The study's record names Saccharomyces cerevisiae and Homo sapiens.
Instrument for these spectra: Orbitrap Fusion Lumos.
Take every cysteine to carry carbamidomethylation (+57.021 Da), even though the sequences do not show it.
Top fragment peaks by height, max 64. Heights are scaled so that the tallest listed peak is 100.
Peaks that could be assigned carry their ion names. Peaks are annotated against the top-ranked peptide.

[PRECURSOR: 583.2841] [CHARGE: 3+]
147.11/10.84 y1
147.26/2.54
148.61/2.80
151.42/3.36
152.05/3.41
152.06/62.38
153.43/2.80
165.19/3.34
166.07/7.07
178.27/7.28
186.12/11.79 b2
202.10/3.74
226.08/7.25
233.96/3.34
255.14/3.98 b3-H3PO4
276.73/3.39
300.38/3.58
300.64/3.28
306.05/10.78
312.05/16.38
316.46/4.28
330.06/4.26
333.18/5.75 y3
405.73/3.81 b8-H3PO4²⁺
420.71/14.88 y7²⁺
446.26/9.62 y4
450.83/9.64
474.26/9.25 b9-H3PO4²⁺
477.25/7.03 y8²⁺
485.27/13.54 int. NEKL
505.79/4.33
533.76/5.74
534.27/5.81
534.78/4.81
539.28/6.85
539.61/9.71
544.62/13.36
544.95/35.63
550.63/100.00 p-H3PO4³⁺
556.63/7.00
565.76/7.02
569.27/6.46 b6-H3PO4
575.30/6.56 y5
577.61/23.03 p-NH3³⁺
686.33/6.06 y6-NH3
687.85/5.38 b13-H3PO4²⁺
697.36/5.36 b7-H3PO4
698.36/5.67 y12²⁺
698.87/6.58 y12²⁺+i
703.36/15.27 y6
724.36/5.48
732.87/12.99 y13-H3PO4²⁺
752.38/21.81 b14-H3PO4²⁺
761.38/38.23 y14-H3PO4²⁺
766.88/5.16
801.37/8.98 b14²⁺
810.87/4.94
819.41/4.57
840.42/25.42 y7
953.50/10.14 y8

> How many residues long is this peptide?
Peptide length = 15 residues.

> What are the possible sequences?
KGS[Phospho]ANEKLHQELGEK [near certain]

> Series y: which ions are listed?
y1, y3, y4, y5, y6, y7, y8 and y12.

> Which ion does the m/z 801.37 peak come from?
Identity of m/z 801.37: b14²⁺ - the first 14 residues (KGSANEKLHQELGE), charge 2+.